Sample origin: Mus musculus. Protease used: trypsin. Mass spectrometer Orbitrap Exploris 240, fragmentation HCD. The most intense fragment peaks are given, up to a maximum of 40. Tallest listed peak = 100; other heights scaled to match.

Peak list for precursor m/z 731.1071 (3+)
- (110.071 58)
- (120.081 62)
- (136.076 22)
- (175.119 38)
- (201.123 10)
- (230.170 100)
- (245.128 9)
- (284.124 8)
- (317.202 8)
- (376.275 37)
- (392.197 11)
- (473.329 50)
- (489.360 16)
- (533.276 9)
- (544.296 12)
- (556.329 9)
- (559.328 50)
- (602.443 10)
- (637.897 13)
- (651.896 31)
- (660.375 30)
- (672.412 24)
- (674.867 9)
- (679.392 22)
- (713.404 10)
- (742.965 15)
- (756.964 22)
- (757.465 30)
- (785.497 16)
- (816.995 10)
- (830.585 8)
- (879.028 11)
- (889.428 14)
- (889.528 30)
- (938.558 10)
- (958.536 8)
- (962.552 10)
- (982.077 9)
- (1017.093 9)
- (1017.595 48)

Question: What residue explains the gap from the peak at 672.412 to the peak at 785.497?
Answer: Spacing 113.085 -> leucine or isoleucine (L/I), residue mass 113.084.

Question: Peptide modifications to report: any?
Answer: Reportable modification: yes; a TMT 6/10/11-plex tag on the N-terminus, carbamidomethylation on C6 and a TMT 6/10/11-plex tag on K7.

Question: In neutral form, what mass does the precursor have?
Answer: The m/z less the proton mass (1.00728), all multiplied by 3, is 2190.299 Da.

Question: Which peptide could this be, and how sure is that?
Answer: (tmt)-SLEILC(cam)K(tmt)PIPFFLR [firm, 99%]

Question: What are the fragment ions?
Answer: 175.119 y1, 679.392 y5, 889.528 y7, 816.995 y11^2, 317.202 b1, 559.328 b3, 672.412 b4, 785.497 b5, 651.896 b7^2, 756.964 b9^2, 879.028 b11^2, 392.197 internal-PFF, 120.081 imm. F, 230.170 intact tag, 757.465 b9^2 13C

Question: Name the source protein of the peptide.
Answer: Large ribosomal subunit protein uL15m (Mrpl15, Q9CPR5), residues 182 to 195.

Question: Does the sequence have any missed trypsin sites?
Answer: No missed cleavages.